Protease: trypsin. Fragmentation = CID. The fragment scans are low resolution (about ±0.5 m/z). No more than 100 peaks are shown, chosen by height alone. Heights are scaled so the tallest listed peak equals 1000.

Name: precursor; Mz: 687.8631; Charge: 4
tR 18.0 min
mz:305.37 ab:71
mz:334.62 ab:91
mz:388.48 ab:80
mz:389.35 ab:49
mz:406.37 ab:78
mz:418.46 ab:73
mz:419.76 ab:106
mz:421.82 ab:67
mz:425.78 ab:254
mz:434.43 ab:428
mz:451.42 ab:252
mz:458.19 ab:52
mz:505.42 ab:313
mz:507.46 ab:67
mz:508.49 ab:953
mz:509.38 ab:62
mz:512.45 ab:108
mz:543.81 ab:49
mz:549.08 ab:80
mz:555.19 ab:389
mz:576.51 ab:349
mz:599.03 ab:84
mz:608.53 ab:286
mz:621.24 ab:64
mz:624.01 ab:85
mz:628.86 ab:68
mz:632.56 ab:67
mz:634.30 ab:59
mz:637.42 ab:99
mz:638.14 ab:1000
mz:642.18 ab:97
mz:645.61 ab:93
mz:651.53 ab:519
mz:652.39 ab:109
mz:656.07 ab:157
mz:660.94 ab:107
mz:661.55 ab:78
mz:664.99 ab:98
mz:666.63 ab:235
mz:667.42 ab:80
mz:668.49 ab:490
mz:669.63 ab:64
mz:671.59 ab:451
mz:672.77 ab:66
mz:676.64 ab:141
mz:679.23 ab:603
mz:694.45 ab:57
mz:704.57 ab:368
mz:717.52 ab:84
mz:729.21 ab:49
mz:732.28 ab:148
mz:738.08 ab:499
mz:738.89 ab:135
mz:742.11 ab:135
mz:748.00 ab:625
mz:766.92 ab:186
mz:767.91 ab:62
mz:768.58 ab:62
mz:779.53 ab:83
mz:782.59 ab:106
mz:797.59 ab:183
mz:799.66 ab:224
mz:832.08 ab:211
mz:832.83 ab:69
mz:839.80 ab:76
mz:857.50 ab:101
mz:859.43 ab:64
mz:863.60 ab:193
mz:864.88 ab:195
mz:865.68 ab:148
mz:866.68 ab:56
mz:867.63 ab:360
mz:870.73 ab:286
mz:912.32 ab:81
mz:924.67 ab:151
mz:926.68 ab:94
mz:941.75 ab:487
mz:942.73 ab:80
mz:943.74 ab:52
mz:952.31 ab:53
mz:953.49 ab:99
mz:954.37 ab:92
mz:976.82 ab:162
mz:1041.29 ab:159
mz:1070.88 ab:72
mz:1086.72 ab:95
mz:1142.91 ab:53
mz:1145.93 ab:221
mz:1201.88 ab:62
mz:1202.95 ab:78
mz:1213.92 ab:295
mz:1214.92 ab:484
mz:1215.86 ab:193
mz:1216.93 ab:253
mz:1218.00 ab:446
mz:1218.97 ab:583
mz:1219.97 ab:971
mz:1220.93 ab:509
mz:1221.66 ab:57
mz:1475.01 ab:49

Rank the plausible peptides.
(tmtpro)-IHTGEK(tmtpro)PYQC(cam)EEC(cam)GK(tmtpro) - firm

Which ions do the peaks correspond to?
418.46 (b1+), 421.82 (b5++), 451.42 (y1+), 508.49 (y2+), 509.38 (y2+ iso1), 543.81 (y6++), 555.19 (b9+++ or b2+), 599.03 (y7-H2O++), 638.14 (b6++), 651.53 (b11+++ or y3-NH3+), 668.49 (y3+), 669.63 (y3+ iso1), 732.28 (y13+++), 738.08 (y9++), 748.00 (b13+++), 766.92 (b14+++), 779.53 (y4-H2O+), 797.59 (y4+), 832.08 (b9++), 912.32 (b10++), 926.68 (y5+), 976.82 (b11++), 1041.29 (b12++), 1086.72 (y6+)

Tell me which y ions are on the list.
y1, y2, y3, y4, y5, y6, y9 and y13.

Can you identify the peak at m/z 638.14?
What appears at m/z 638.14 is b6++, namely the first 6 residues (IHTGEK), charge 2+.